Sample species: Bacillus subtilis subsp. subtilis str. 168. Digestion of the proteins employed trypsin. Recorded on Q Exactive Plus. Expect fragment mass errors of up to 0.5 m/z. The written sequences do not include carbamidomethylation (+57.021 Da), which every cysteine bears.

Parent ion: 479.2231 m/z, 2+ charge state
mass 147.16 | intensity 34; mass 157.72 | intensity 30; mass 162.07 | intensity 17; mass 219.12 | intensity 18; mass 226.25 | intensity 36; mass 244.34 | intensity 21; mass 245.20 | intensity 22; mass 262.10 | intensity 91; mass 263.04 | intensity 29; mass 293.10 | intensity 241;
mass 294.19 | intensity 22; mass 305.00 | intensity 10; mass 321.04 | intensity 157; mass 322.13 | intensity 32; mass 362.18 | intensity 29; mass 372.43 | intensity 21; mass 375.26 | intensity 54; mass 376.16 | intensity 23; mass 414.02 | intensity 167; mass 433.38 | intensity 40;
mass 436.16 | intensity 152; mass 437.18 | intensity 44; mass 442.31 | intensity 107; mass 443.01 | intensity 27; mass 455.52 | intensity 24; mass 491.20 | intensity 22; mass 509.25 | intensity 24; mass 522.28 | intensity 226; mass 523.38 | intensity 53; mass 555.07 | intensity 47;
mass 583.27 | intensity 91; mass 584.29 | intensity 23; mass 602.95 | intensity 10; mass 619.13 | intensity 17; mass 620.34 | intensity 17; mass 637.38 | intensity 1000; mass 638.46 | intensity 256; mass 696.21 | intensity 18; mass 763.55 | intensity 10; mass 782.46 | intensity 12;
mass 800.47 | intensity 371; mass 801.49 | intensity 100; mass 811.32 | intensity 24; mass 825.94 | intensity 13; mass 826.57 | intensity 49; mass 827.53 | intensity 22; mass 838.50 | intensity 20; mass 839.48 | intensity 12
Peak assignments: 147.16 y1 +K, 262.10 y2 +D, 375.26 y3 +L, 522.28 y4 +F, 637.38 y5 +D, 800.47 y6 +Y, 321.04 b2 +(+26)-MY, 436.16 b3 +D, 583.27 b4 +F, 811.32 b6 +LD, 245.20 y2-NH3, 293.10 a2, 437.18 b3 13C, 523.38 y4 13C, 584.29 b4 13C, 638.46 y5 13C, 801.49 y6 13C
Likeliest peptide: (+26)-MYDFLDK
Chance of being right: 85%
Mods: an acetaldehyde adduct on the N-terminus
Calculated monoisotopic mass: 956.4314 Da
Precursor error: +0.3 ppm
Share of listed intensity explained: 76%
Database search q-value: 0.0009
Taxon: Bacillus subtilis
Order taken from the database: none